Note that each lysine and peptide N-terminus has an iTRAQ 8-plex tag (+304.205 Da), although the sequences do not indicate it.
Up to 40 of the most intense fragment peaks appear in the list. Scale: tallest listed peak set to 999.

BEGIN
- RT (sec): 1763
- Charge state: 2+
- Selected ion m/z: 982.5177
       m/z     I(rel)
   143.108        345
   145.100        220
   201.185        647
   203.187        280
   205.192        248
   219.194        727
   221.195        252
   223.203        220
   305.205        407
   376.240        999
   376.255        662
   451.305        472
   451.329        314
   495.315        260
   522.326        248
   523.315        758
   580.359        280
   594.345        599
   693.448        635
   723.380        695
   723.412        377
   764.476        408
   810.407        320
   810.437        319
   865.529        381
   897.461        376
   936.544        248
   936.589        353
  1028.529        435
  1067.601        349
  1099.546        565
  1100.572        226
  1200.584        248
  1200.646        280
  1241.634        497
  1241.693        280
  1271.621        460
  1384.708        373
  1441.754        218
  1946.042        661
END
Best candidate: AFAESSMATALEK
ID confidence: secure, 99%
PTMs: only the fixed ones
Precursor error: -17.2 ppm
Intensity explained: 43%
Cleavages seen: 10 of 12
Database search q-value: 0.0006
Taxon: Arachis hypogaea
Order not shown by the fragments: M7-A8, E12-K13
Marked peaks: b1 376.255, a2 495.315, b2 523.315, y2 580.359, b3 594.345, y3 693.448, y4 764.476, b5 810.437, y5 865.529, b6 897.461, y7 1067.601, b8 1099.546, b9 1200.584, y9 1241.693, b10 1271.621, b11 1384.708, y11 1441.754

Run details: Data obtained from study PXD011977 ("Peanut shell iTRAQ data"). This sample is of Arachis hypogaea origin. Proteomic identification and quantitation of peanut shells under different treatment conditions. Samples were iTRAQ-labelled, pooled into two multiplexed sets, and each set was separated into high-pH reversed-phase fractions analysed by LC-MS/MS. Experimental condition: run type: fraction series; material: shell; extract: high-pH reversed-phase peptide fraction; itraq channels: mixed treatment conditions. Proteins were subjected to digestion with trypsin. Instrument of acquisition: TripleTOF 5600.